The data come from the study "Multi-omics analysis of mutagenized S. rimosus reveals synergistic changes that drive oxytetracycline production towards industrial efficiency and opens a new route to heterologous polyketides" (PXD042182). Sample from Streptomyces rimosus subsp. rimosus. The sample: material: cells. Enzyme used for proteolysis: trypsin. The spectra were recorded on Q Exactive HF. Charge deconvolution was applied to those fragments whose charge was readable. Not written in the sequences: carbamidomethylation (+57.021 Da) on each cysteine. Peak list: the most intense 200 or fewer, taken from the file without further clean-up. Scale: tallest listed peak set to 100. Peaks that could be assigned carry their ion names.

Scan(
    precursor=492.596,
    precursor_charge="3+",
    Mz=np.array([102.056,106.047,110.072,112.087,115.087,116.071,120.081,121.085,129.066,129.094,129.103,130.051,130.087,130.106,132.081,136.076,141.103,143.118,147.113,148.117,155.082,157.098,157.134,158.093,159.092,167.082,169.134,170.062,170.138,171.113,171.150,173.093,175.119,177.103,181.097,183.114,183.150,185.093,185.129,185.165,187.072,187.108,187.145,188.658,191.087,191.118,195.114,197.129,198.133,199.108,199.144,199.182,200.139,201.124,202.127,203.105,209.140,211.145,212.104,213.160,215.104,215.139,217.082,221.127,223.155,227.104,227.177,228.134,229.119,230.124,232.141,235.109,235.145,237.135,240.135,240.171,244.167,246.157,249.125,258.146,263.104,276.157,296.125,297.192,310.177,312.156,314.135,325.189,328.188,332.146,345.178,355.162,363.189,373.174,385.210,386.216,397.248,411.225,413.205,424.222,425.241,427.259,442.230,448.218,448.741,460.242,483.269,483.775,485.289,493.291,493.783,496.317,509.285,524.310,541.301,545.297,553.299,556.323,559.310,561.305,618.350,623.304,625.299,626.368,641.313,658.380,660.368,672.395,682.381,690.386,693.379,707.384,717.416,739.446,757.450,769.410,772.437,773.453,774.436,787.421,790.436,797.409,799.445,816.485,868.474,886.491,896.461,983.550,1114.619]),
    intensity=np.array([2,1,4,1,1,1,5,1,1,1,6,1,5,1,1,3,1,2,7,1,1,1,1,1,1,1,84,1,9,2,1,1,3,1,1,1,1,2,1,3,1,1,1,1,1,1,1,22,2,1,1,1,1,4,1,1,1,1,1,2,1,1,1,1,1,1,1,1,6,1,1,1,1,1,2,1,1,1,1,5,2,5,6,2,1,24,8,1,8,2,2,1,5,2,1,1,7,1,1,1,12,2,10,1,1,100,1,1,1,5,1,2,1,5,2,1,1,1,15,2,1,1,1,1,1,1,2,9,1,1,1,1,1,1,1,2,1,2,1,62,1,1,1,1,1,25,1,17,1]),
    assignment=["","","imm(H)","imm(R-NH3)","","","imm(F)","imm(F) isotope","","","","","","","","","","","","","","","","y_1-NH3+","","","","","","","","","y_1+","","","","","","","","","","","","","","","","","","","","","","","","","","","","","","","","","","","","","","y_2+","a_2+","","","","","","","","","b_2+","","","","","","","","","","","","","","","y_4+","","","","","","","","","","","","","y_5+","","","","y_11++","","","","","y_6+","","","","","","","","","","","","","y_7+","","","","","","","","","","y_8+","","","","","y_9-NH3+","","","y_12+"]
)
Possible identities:
1. FDVPGGIPHAVGPGR - 55%
2. something unlisted - 45%